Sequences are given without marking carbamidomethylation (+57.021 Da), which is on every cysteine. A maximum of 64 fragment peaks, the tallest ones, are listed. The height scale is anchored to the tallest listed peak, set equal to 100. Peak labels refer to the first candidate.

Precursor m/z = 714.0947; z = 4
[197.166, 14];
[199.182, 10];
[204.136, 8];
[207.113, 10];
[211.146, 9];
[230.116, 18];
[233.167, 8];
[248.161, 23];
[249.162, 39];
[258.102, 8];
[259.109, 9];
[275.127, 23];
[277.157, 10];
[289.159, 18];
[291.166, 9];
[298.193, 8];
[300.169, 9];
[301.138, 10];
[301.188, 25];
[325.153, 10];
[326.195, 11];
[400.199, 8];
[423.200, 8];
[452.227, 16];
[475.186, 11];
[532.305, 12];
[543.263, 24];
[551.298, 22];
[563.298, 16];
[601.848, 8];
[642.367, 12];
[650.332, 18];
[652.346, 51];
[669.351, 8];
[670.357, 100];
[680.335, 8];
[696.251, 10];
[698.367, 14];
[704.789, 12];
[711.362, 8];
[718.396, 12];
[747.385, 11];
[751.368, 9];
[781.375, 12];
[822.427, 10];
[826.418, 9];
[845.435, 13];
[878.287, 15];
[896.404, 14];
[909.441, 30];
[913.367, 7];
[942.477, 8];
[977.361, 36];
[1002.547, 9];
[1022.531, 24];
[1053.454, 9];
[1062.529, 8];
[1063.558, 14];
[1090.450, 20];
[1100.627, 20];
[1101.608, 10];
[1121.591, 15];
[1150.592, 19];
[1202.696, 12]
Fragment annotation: 230.116 (SAA internal), 400.199 (NWV internal), 543.263 (y4), 680.335 (y5), 711.362 (y12++), 751.368 (y6), 845.435 (y22+++), 878.287 (b8), 909.441 (y8), 913.367 (b9-CH4SO), 977.361 (b9), 1022.531 (y9), 1090.450 (b10), 1121.591 (y10)
Hits:
1. N[Deamidated]GM[Oxidation]FHCGGVIITQNWVISAAHCVHK, probability 70%
2. N[Deamidated]GMFH[Oxidation]CGGVIITQNWVISAAHCVHK, probability 10%
3. something unlisted, probability 20%
Too few site-determining ions to place the modification firmly.

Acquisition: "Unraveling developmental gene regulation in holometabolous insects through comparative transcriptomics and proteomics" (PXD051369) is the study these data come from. The specimen is from Bombyx mori. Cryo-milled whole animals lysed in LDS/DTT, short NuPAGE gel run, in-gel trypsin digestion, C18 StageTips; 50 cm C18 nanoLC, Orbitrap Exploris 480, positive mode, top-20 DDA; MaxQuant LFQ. The digestion used trypsin. The spectra come from Orbitrap Exploris 480, and fragmentation was by HCD.